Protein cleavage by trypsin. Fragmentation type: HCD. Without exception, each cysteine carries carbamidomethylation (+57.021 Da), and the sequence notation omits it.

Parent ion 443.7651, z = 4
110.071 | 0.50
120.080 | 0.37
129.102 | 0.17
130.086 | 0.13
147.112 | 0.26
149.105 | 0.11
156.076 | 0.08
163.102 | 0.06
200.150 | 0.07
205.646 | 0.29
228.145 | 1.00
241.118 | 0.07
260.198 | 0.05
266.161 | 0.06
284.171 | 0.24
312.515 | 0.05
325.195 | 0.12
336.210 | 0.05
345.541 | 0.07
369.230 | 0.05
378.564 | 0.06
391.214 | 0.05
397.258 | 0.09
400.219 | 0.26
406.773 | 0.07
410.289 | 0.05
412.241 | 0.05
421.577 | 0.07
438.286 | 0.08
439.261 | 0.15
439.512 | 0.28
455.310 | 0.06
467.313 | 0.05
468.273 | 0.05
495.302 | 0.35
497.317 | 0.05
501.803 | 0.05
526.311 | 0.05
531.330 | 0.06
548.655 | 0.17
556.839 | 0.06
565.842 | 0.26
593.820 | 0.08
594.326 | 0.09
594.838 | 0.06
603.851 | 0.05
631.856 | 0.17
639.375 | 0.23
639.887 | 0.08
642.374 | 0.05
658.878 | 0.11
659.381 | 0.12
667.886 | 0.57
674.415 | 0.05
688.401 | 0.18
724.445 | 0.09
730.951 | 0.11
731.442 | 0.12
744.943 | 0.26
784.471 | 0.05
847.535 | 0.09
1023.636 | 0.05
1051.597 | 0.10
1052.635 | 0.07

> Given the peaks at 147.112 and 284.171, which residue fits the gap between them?
The match is histidine (H): gap 137.059, residue mass 137.059.

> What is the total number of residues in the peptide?
The peptide has 15 residues.

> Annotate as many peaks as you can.
147.112 (y1), 284.171 (y2), 397.258 (y3), 639.375 (y5), 497.317 (y8++), 565.842 (y9++), 667.886 (y11++), 228.145 (b2), 325.195 (b3), 163.102 (b3++), 438.286 (b4), 495.302 (b5), 642.374 (b6), 468.273 (b8++), 312.515 (b8+++), 345.541 (b9+++), 378.564 (b10+++), 631.856 (b11++), 421.577 (b11+++), 688.401 (b12++), 744.943 (b13++), 129.102 (y1-H2O), 130.086 (y1-NH3), 266.161 (y2-H2O), 556.839 (y9-H2O++), 658.878 (y11-H2O++), 659.381 (y11-NH3++), 200.150 (a2), 410.289 (a4), 439.261 (p-H2O++++), 439.512 (p-NH3++++), 110.071 (Imm-H), 120.080 (Imm-F)

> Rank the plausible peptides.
{"RAPIGFHRVVEILHK": "99%"}

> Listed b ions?
b2, b3, b4, b5, b6, b8, b9, b10, b11, b12 and b13.